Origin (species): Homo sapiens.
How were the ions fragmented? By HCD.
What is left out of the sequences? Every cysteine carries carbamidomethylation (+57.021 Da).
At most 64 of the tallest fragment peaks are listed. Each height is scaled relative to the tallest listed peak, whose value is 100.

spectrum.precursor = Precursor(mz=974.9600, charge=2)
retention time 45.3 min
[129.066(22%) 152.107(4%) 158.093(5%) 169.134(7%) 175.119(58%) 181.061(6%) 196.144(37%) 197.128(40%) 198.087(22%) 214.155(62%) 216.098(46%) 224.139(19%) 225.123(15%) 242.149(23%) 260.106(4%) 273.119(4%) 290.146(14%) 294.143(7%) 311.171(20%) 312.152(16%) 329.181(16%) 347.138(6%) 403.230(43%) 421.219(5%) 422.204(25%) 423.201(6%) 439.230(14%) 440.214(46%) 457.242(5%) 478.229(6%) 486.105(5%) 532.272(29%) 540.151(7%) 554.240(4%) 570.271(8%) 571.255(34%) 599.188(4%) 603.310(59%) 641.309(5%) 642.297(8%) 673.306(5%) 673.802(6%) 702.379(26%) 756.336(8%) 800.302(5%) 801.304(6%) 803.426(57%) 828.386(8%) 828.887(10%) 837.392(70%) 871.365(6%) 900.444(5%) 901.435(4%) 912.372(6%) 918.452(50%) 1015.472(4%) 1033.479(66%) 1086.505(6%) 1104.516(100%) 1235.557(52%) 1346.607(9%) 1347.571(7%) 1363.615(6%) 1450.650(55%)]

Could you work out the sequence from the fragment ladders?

At charge 2+, a precursor m/z of 974.9600 gives a neutral mass of 1947.905 Da.

The y ions, taken from the C-terminus, build up from water plus a proton (19.018):
y1 175.119: +156.101 = R
y2 290.146: +115.027 = D
y3 403.230: +113.084 = L/I
y4 532.272: +129.042 = E
y5 603.310: +71.038 = A
y6 702.379: +99.069 = V
y7 803.426: +101.047 = T
y8 918.452: +115.026 = D
y9 1033.479: +115.027 = D
y10 1104.516: +71.037 = A
y11 1235.557: +131.041 = M
y12 1363.615: +128.058 = Q
y13 1450.650: +87.035 = S
Final y -> MH+: 498.26 = an unresolved gap

Partial sequence: [498.26]SQMADDTVAELDR. Mass does not tell L from I, so L stands for either.

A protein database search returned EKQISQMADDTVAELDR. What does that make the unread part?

EKQI accounts for the 498.26 gap (calc. 498.280).
Its calculated mass is 1947.921 Da, and the precursor gives 1947.905.

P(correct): 0.90
Assigned peaks:
y1-NH3	158.093
y1	175.119
internal SQ-H2O	198.087
internal QI-CO	214.155
internal SQ	216.098
internal QI	242.149
internal QM	260.106
y2-NH3	273.119
y2	290.146
internal QIS-H2O	311.171
internal QIS	329.181
internal SQM	347.138
y3	403.230
internal QISQ	457.242
y4	532.272
y5	603.310
y12-H2O 2+	673.306
y12-NH3 2+	673.802
y6	702.379
y7	803.426
b7-NH3	828.386
y15-H2O 2+	837.392
y8-H2O	900.444
y8	918.452
y9-H2O	1015.472
y9	1033.479
y10-H2O	1086.505
y10	1104.516
y11	1235.557
y12	1363.615
y13	1450.650